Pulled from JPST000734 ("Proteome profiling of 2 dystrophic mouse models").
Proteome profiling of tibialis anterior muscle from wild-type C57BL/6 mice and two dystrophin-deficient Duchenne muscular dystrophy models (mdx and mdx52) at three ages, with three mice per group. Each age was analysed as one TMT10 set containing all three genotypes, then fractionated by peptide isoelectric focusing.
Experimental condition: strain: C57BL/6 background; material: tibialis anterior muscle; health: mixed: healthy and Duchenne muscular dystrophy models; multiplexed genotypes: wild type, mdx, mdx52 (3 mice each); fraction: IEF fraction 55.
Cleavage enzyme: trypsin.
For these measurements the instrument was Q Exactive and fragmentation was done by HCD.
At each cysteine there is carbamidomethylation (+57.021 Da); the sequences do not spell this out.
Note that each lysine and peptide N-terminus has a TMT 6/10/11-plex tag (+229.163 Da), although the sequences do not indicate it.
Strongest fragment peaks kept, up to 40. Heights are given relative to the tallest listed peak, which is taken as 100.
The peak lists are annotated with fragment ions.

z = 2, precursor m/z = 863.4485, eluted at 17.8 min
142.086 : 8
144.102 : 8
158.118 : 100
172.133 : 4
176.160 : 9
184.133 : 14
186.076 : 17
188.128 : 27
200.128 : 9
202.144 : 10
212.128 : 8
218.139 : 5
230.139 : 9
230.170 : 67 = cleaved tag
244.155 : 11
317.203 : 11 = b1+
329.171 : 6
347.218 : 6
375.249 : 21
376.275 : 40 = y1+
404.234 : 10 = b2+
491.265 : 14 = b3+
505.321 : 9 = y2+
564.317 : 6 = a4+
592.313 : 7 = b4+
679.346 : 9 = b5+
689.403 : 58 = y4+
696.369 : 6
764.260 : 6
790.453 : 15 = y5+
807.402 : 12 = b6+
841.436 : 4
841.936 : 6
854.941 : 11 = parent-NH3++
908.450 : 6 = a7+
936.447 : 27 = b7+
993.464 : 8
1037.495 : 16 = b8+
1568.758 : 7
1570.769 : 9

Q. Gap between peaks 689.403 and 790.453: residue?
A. The spacing of 101.050 matches threonine (T), whose residue mass is 101.048.

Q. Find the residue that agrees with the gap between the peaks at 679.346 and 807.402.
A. The two peaks differ by 128.056; this matches glutamine (Q), residue mass 128.059.

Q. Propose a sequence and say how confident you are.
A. SSSTSQETPSEK, 99%

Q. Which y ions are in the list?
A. y1, y2, y4 and y5.

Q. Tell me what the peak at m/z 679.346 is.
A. Ion: b5+. m/z: 679.346. Corresponds to the first 5 residues (SSSTS), charge 1+.